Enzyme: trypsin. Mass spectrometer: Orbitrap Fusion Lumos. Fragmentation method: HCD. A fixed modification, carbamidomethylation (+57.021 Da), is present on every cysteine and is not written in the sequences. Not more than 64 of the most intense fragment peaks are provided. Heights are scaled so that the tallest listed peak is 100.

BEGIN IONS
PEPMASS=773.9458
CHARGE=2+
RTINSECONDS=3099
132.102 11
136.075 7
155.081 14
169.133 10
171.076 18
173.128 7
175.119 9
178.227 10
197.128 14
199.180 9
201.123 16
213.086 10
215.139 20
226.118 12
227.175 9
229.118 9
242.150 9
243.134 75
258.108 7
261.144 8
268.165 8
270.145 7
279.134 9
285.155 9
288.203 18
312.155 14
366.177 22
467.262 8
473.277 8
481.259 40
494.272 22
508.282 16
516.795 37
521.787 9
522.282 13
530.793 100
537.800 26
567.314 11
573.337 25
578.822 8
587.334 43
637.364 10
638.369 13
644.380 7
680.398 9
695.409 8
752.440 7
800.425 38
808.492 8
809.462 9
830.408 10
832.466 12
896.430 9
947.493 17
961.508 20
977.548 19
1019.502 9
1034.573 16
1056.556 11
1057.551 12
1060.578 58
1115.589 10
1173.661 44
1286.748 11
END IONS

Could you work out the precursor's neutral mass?
With 1.00728 as the proton mass, (m/z − 1.00728) × 2 = 1545.877 Da.

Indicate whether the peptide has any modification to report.
No, nothing to report.

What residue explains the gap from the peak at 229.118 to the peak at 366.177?
Observed 137.059, residue mass 137.059, matched to histidine (H).

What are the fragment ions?
132.10,y1
199.18,int. II-CO
201.12,a2
227.18,int. II
229.12,b2
242.15,int. IQ
243.13,y2-H2O
258.11,int. QE
261.14,y2
366.18,b3
481.26,b8(2+)
494.27,b4
521.79,b9-H2O(2+)
522.28,b9-NH3(2+)
530.79,b9(2+)
567.31,int. PIQEV
578.82,b10-NH3(2+)
587.33,b10(2+)
680.40,int. PIQEVI
832.47,b7
961.51,b8
1060.58,b9
1173.66,b10
1286.75,b11

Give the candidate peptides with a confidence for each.
DLHKPIQEVIIEL (confidence 99%)

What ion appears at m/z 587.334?
Ion: b10(2+). m/z: 587.334. Corresponds to the first 10 residues (DLHKPIQEVI), charge 2+.

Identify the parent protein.
All-trans-retinol dehydrogenase [NAD(+)] ADH4 (ADH4, P08319), residues 251 to 263.

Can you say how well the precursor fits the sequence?
Taking 773.9456 as the calculated m/z, the error equals +0.3 ppm.